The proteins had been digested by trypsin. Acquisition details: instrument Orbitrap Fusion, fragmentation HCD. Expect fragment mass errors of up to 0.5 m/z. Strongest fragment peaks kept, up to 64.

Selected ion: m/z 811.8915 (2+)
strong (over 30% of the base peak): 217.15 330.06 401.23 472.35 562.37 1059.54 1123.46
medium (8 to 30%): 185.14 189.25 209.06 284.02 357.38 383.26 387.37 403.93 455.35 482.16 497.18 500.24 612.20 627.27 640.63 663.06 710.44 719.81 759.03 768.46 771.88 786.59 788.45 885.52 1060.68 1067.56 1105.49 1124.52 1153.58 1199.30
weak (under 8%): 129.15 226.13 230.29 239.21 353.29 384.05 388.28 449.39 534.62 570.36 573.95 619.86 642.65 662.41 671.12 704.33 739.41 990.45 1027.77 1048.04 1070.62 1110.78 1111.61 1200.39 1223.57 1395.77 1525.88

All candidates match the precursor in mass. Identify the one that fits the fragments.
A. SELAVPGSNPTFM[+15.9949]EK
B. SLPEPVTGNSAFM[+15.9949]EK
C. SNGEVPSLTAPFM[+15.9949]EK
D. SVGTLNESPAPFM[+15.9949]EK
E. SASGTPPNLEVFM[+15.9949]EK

Candidate A.

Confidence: high
Annotation:
mz,ion
570.36,y4
671.12,y5
768.46,y6
1123.46,y10
562.37,y10^2+
612.20,y11^2+
217.15,b2
330.06,b3
401.23,b4
500.24,b5
129.15,y1-18
1105.49,y10-18
383.26,b4-18
482.16,b5-18
189.25,a2
472.35,a5
1124.52,y10 isotope